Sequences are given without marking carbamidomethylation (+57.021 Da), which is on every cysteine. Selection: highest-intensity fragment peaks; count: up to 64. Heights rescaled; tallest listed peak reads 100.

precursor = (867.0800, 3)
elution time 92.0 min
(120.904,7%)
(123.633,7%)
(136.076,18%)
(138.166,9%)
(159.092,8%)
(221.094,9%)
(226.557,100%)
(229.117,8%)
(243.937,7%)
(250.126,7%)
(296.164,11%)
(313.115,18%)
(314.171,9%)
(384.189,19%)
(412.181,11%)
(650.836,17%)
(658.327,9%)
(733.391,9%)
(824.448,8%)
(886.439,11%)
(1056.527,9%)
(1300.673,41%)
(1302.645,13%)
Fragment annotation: {"1300.673": "y12", "384.189": "a4", "313.115": "b3", "136.076": "imm Y", "650.836": "y12²⁺", "886.439": "y8", "412.181": "b4", "658.327": "y6"}
Sequence: [Gln->pyro-Glu]-QSNVYNQYGYVPFAVLDTHSTGR
Confidence: 0.90
Could also be: none
Modified residues: cyclisation to pyroglutamate on the N-terminus
Calculated mass: 2598.2139 Da
Precursor error: +1.6 ppm
Intensity explained: 40%
Bonds covered: 5 of 22
From protein: Glycoside hydrolase family 92 protein (FOMPIDRAFT_131733, S8G2M2)
Order not fixed by the main ion series: Q1-N3, Y5-V11, P12-V15, L16-D17, T18-R23

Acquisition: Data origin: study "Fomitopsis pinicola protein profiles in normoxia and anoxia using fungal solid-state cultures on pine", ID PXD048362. Organism: Fomitopsis pinicola. The enzyme used for digestion was trypsin. Source instrument: Orbitrap Exploris 480.